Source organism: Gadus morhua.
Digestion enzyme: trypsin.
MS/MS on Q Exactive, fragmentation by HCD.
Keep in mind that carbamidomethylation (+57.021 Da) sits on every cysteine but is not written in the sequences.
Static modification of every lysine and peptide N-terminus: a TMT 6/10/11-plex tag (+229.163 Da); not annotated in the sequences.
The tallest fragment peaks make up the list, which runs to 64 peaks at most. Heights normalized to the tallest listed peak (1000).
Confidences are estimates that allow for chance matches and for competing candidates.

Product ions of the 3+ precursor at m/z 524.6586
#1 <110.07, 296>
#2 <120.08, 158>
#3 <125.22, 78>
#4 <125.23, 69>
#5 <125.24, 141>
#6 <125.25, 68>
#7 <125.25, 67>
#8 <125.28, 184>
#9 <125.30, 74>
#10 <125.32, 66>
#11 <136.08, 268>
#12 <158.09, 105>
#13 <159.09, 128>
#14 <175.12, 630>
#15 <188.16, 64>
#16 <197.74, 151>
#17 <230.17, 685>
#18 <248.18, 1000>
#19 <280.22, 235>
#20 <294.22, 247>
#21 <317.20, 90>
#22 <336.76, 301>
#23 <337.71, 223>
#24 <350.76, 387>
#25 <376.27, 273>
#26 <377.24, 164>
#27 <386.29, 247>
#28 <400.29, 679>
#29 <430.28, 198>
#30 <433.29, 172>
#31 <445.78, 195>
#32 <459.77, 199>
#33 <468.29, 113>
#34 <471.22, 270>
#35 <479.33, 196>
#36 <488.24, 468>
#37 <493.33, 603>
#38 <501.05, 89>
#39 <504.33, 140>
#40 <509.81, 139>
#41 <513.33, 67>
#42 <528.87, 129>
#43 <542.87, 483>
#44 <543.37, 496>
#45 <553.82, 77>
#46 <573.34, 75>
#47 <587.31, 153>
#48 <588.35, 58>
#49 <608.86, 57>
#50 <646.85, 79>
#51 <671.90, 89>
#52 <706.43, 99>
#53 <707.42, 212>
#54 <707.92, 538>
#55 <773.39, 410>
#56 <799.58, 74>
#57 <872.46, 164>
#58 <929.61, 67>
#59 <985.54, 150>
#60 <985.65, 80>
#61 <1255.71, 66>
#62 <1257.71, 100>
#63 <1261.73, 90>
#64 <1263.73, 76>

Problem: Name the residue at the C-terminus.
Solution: It is arginine (R).

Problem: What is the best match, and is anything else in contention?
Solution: KLVWVPSER (confidence 0.99)

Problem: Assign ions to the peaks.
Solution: {"230.17": "whole tag", "400.29": "b3^2+", "175.12": "y1", "493.33": "b4^2+", "543.37": "b5^2+ 13C", "542.87": "b5^2+", "488.24": "y4", "773.39": "y6", "350.76": "b2^2+", "471.22": "y4-17", "294.22": "b1^2+", "872.46": "y7", "587.31": "y5", "985.54": "y8", "159.09": "imm W", "158.09": "y1-17", "985.65": "b4", "799.58": "b3"}

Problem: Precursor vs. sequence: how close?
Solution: That is an error of -3.9 ppm, since the calculated m/z is 524.6606.